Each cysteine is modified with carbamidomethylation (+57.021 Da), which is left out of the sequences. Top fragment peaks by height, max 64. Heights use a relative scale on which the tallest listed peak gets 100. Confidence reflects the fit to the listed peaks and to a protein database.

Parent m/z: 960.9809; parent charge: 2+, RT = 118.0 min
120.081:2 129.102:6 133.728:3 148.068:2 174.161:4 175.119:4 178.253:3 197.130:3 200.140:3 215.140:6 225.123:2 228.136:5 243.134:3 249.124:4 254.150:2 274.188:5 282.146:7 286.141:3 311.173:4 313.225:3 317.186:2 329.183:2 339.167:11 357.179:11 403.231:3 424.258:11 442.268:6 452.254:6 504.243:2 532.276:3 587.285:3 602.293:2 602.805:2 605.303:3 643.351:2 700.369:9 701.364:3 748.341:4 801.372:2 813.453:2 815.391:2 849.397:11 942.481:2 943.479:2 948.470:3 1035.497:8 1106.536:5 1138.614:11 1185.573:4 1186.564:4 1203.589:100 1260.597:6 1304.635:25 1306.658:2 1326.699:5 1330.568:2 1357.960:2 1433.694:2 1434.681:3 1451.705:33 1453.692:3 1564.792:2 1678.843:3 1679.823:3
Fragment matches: 175.119 -> y1 +R | 274.188 -> y2 +V | 403.231 -> y3 +E | 532.276 -> y4 +E | 849.397 -> y7 +TSE | 948.470 -> y8 +V | 1035.497 -> y9 +S | 1106.536 -> y10 +A | 1203.589 -> y11 +P | 602.293 -> y11++ | 1304.635 -> y12 +T | 1451.705 -> y13 +F | 1564.792 -> y14 +I | 1678.843 -> y16 +GG | 243.134 -> b2 +EI | 357.179 -> b4 +GG | 1185.573 -> y11-H2O | 1186.564 -> y11-NH3 | 1433.694 -> y13-H2O | 1434.681 -> y13-NH3 | 225.123 -> b2-H2O | 282.146 -> b3-H2O | 339.167 -> b4-H2O | 452.254 -> b5-H2O | 700.369 -> b7-H2O | 215.140 -> a2 | 329.183 -> a4 | 228.136 -> int. IGG | 249.124 -> int. FT | 120.081 -> immonium F
Best hit: EIGGIFTPASVTSEEEVR
ID confidence: 0.99
Elemental formula: C83H133N21O31
Calculated mass: 1919.9476 Da
Bonds covered: 13 of 17
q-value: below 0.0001
Protein's organism: Caenorhabditis elegans
Observed mass: 1919.947 Da
Probably mixed in: GVEYFSTPVELGPNGVEK (2+), giving 286.141 -> b3 | 813.453 -> y8 | 1138.614 -> y11 | 1326.699 -> y13

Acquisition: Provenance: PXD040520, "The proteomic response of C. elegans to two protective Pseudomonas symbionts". The sample originates from Caenorhabditis elegans. Conditions of this sample: material: whole body; genotype: wild type; treatment: Escherichia coli OP50 (control); time: 12 h post L4 (young adult); medium: peptone-free medium plates. Digest: trypsin. Precursors were fragmented using HCD; instrument: Orbitrap Fusion Lumos.